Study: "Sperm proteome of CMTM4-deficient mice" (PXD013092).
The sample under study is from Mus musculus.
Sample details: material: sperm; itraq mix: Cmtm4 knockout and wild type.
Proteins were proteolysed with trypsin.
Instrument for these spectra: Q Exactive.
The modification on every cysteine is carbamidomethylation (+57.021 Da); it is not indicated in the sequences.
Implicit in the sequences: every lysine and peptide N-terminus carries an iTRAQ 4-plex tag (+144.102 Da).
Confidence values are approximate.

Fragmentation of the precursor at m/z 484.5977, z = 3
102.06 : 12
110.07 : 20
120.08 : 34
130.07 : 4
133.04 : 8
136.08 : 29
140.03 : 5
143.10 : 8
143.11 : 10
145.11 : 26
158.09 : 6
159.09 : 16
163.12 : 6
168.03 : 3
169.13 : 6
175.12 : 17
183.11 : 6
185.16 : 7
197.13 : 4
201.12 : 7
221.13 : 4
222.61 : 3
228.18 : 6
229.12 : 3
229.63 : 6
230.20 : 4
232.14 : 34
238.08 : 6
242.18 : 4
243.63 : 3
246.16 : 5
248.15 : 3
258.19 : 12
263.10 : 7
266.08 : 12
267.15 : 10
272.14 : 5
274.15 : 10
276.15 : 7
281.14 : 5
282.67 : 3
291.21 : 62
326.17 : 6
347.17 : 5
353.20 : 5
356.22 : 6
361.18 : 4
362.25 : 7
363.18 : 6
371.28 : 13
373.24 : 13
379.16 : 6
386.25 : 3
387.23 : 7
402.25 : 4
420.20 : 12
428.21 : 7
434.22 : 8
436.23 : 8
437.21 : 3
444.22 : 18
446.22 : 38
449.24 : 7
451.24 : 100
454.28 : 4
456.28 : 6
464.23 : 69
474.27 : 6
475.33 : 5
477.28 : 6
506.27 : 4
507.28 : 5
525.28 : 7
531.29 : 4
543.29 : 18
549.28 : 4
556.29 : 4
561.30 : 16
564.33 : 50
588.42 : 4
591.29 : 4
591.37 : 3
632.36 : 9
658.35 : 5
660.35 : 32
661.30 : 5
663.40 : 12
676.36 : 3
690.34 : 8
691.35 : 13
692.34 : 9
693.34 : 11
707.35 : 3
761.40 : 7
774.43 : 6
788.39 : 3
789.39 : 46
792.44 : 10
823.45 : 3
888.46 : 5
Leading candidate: MSTPVEVLCK [0.99]
Mods: only the fixed ones
Molecular formula: C57[13C]6H110N14[15N]2O18S2
Theoretical neutral mass: 1450.7767 Da
Share of listed intensity explained: 49%
Cleavages seen: 8 of 9
Protein: Casein kinase I isoform alpha (Csnk1a1, Q8BK63)
Residues: 241-250
Protein's organism: Mus musculus
Precursor neutral mass: 1450.771 Da
Labelled peaks:
* 291.21 = y1 +K
* 451.24 = y2 +C
* 564.33 = y3 +L
* 282.67 = y3^2
* 663.40 = y4 +V
* 792.44 = y5 +E
* 276.15 = b1 +M
* 363.18 = b2 +S
* 464.23 = b3 +T
* 660.35 = b5 +PV
* 789.39 = b6 +E
* 888.46 = b7 +V
* 434.22 = y2-17
* 274.15 = y3-17^2
* 774.43 = y5-18
* 446.22 = b3-18
* 248.15 = a1
* 436.23 = a3
* 632.36 = a5
* 761.40 = a6
* 169.13 = int PV-28
* 197.13 = int PV
* 201.12 = int VE-28
* 229.12 = int VE
* 326.17 = int PVE
* 102.06 = imm E
* 133.04 = imm C(cam)
* 145.11 = whole tag